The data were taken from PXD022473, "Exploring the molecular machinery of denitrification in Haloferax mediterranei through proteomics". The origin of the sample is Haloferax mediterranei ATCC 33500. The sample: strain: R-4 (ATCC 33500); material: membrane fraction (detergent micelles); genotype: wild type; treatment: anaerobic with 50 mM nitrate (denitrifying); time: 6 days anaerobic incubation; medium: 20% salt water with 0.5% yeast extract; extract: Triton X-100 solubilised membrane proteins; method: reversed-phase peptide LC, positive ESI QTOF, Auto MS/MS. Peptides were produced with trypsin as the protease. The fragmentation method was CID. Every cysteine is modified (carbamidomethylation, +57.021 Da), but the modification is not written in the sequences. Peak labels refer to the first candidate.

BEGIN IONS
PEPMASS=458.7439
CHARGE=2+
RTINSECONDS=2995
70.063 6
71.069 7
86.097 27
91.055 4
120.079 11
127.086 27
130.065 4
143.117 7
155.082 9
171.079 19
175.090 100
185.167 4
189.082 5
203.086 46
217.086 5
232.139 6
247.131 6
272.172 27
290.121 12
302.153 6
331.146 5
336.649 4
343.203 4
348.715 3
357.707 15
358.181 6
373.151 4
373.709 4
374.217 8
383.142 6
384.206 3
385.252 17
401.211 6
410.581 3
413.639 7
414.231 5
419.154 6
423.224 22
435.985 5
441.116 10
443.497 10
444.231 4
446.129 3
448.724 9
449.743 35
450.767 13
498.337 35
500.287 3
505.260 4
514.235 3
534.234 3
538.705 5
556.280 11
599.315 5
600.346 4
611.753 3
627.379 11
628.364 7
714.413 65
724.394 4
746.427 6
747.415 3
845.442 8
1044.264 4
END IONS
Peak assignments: 272.172 y2 | 385.252 y3 | 498.337 y4 | 627.379 y5 | 714.413 y6 | 357.707 y6²⁺ | 845.442 y7 | 423.224 y7²⁺ | 203.086 b2 | 290.121 b3 | 419.154 b4 | 414.231 y7-H2O²⁺ | 514.235 b5-H2O | 175.090 a2 | 449.743 prec-H2O²⁺ | 70.063 P immonium | 86.097 L/I immonium
Best candidate: AMSELLPR, 0.90
Elemental formula: C39H69N11O12S
Theoretical neutral mass: 915.4848 Da
Precursor error: -12.6 ppm
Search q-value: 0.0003
Protein's organism: Haloferax mediterranei